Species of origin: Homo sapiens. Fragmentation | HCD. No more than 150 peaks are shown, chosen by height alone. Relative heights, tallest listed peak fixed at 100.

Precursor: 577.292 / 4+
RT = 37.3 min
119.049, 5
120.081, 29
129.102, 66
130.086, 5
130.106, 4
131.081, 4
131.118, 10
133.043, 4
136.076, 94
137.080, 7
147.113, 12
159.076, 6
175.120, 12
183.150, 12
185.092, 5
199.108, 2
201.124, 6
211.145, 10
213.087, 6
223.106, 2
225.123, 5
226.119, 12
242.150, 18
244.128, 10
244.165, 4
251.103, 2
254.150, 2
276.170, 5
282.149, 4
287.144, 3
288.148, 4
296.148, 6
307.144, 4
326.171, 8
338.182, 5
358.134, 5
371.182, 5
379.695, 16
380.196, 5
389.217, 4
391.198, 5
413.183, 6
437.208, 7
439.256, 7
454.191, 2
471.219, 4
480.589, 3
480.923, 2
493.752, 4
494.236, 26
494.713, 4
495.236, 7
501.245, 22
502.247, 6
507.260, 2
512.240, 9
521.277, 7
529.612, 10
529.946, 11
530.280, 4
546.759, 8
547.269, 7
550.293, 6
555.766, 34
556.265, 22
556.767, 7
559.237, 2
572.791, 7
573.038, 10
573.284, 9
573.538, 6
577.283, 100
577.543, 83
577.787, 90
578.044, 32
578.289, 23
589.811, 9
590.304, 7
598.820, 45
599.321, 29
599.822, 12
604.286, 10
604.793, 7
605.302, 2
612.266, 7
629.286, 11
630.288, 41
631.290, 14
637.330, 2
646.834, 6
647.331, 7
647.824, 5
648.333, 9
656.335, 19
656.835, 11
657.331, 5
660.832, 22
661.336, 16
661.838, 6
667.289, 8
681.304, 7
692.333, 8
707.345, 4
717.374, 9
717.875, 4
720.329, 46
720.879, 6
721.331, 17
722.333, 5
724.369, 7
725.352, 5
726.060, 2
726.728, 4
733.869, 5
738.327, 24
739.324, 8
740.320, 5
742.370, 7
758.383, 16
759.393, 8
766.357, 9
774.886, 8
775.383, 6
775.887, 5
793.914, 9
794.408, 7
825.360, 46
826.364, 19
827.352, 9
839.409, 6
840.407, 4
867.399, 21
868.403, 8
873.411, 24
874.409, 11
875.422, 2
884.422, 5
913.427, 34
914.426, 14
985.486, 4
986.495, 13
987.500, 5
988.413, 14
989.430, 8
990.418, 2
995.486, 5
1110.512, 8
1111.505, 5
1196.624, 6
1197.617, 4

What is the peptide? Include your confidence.
SRYSPEFKDPLIDKEYYR
Est. probability: 99%

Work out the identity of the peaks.
immonium Y (136.076), b6 (720.329), y9^2 (598.820), y4 (630.288), b9^2 (555.766), y9^2+i (599.321), immonium F (120.081), b4 (494.236), y6 (873.411), y3 (501.245), b9^2+i (556.265), b11^2 (660.832), b7 (867.399), y10^2 (656.335), b6+i (721.331), y5 (758.383), y5^2 (379.695), b11^2+i (661.336), y4+i (631.290), y7 (986.495), PL-CO internal (183.150), y1 (175.120), y9^2+2i (599.822), y12^3+i (529.946), y10^2+i (656.835), y6+i (874.409), PL internal (211.145), precursor-NH3^4 (573.038), KD internal (244.128), y12^3 (529.612), b10^2 (604.286), precursor-NH3^4+i (573.284), y9-H2O^2 (589.811), b12^2 (717.374), y12^2 (793.914), b9-H2O^2 (546.759), b7+i (868.403), DPL internal (326.171), b9 (1110.512), a6 (692.333), b13^2 (774.886), y5+i (759.393), immonium Y+i (137.080), y6^2 (437.208), precursor-H2O^4 (572.791), b4+i (495.236), y9-NH3^2 (590.304), b9^2+2i (556.767), y10-H2O^2 (647.331), y12^2+i (794.408), DPLI internal (439.256), b10^2+i (604.793), y3+i (502.247), precursor-NH3^4+2i (573.538), b11^2+2i (661.838), b5^2 (296.148), b13^2+i (775.383), a7 (839.409), y9 (1196.624), y8^2 (550.293), DP internal (213.087), FKD internal (391.198), y7+i (987.500), b6+2i (722.333), SP internal (185.092), y2 (338.182), b8 (995.486), y10-NH3^2 (647.824), b13^2+2i (775.887), y5^2+i (380.196), y5-NH3^2 (371.182), b9+i (1111.505), FK internal (276.170), y7^2 (493.752), y9+i (1197.617), b12^2+i (717.875), y12^3+2i (530.280), a7+i (840.407), y11^3 (480.589), b5-H2O^2 (287.144), YS-CO internal (223.106), YS internal (251.103), y11^3+i (480.923)

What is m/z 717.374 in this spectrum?
The ion b12^2 gives the peak at m/z 717.374; it corresponds to the first 12 residues (SRYSPEFKDPLI), charge 2+.

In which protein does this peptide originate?
Small ribosomal subunit protein uS7m (MRPS7, Q9Y2R9), residues 35 to 52.

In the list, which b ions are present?
b4, b5, b6, b7, b8, b9, b10, b11, b12 and b13.